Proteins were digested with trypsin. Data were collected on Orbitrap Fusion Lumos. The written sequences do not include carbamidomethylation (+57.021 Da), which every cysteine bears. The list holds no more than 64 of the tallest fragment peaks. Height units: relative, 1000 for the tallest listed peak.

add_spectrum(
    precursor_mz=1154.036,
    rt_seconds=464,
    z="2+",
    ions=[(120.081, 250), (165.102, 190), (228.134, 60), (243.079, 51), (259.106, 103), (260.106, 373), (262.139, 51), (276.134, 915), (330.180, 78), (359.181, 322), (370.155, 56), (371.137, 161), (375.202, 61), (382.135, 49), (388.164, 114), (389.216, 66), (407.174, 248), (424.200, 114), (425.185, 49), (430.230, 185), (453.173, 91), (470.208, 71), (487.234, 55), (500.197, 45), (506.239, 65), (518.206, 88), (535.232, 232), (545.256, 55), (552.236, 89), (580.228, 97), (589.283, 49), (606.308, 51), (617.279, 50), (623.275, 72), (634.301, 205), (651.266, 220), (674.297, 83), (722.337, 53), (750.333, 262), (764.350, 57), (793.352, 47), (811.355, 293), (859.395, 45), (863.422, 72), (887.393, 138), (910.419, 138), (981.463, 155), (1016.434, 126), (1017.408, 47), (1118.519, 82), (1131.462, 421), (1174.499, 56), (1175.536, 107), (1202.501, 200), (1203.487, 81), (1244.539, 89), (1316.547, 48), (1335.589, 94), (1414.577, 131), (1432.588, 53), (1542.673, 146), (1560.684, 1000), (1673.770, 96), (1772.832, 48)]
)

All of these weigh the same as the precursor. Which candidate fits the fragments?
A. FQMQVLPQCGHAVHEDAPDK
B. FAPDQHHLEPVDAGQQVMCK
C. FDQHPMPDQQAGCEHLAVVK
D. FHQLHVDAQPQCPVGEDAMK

Candidate A.

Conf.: 0.99
Annotated peaks:
- immonium F, 120.081
- internal-QV, 228.134
- b2-17, 259.106
- internal-QM, 260.106
- y2, 262.139
- b2, 276.134
- internal-HED, 382.135
- internal-QMQ, 388.164
- b3, 407.174
- y4, 430.230
- internal-HEDA, 453.173
- internal-QMQV, 487.234
- b4-17, 518.206
- b4, 535.232
- y5, 545.256
- internal-PQCGH, 580.228
- a5, 606.308
- b5-17, 617.279
- b5, 634.301
- internal-PQCGHA, 651.266
- y6, 674.297
- y7-18, 793.352
- y7, 811.355
- y8, 910.419
- y9, 981.463
- y10, 1118.519
- y11, 1175.536
- y14-18, 1542.673
- y14, 1560.684
- y15, 1673.770
- y16, 1772.832